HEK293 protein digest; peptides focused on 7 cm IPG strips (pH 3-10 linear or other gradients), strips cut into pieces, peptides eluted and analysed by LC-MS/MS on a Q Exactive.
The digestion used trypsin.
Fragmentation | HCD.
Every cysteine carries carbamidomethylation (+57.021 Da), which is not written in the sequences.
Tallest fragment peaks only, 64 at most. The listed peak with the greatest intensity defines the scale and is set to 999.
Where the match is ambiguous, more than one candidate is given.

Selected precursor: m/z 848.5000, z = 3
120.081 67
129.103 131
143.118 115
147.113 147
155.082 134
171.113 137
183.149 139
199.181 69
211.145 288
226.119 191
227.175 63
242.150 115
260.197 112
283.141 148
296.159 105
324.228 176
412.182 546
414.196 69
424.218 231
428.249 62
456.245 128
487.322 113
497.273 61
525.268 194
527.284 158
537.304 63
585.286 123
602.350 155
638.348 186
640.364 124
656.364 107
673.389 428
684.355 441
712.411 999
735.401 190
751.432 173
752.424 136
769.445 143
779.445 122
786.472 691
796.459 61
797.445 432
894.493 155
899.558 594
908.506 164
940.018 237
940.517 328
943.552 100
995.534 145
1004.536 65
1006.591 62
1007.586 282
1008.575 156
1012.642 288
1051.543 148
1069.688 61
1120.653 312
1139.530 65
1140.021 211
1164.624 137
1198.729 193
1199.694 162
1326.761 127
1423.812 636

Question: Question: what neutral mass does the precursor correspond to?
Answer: A neutral mass of 2542.478 Da follows from (m/z − 1.00728) × 3.

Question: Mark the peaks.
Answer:
147.11  y(1) +K
260.20  y(2) +I
487.32  y(4) +NI
602.35  y(5) +D
673.39  y(6) +A
786.47  y(7) +I
899.56  y(8) +I
1012.64  y(9) +I
1326.76  y(13)
1423.81  y(14) +P
712.41  y(14)^2+
171.11  b(2) +GI
456.25  b(5) +EGV
585.29  b(6) +Q[Deamidated]
684.36  b(7) +V
797.45  b(8) +I
894.49  b(9) +P
1007.59  b(10) +L
1120.65  b(11) +I
129.10  y(1)-H2O
656.36  y(6)-NH3
769.45  y(7)-NH3
1199.69  b(12)-H2O
143.12  a(2)
428.25  a(5)
155.08  internal-PG
183.15  internal-IP-CO
199.18  internal-LI-CO
211.15  internal-IP
226.12  internal-PGA
227.18  internal-LI
283.14  internal-PGAG
324.23  internal-IPL
412.18  internal-PGAGE
414.20  internal-IADN
525.27  internal-PGAGEI

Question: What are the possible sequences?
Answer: GIEGVQ[Deamidated]VIPLIPGAGEIIIADNIIK - 99%